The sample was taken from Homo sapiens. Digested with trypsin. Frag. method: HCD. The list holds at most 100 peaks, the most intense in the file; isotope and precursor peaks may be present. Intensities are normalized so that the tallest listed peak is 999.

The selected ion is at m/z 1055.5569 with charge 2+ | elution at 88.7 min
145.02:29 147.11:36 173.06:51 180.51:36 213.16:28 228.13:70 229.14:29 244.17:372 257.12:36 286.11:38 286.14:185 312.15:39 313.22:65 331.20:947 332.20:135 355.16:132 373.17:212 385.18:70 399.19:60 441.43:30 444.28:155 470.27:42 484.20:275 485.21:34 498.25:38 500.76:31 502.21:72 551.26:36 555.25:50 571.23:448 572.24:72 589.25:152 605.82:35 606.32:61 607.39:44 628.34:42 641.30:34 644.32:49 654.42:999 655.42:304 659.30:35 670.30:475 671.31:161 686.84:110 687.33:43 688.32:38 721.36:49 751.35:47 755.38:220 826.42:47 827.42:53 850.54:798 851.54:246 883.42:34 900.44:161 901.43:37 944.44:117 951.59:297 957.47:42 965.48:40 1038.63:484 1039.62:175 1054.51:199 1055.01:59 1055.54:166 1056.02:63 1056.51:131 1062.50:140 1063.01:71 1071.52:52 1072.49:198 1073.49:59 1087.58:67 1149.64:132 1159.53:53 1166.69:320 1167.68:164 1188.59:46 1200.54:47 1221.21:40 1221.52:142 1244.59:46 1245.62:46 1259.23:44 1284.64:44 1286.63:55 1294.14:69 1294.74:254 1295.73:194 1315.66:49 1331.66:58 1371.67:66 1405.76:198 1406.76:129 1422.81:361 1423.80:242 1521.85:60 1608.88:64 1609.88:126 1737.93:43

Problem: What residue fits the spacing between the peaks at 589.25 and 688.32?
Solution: The gap amounts to 99.07; the matching residue is valine (V) at residue mass 99.07.

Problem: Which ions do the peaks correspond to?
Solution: y1 +K at 147.11; y2 +P at 244.17; y3 +S at 331.20; y4 +I at 444.28; y6 +PL at 654.42; y8 +PV at 850.54; y9 +T at 951.59; y10 +S at 1038.63; y11 +Q at 1166.69; y12 +Q at 1294.74; y13 +Q at 1422.81; y14 +V at 1521.85; y15 +S at 1608.88; y16 +E at 1737.93; b1 +(carb)-E at 173.06; b2 +L at 286.14; b3 +S at 373.17; b4 +E at 502.21; b5 +S at 589.25; b6 +V at 688.32; b8 +QQ at 944.44; b9 +Q at 1072.49; b10 +S at 1159.53; y11-NH3 at 1149.64; y13-NH3 at 1405.76; b3-H2O at 355.16; b4-H2O at 484.20; b5-H2O at 571.23; b6-H2O at 670.30; internal VQ at 228.13; internal QQ at 257.12; y3 isotope at 332.20; b4-H2O isotope at 485.21; b5-H2O isotope at 572.24; y6 isotope at 655.42; b6-H2O isotope at 671.31; y8 isotope at 851.54; b9 isotope at 1073.49; y13-NH3 isotope at 1406.76

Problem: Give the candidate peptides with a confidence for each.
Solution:
1) (carb)-ELSESVQQQSTPVPLISPK | 99%

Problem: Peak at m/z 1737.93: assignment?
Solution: m/z 1737.93 represents y16, namely the last 16 residues (ESVQQQSTPVPLISPK), charge 1+.

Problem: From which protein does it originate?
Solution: MYND-type zinc finger-containing chromatin reader ZMYND8 (ZMYND8, Q9ULU4), residues 531 to 549.

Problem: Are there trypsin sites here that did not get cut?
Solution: No site was missed.

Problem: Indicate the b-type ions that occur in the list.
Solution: b1, b2, b3, b4, b5, b6, b8, b9 and b10.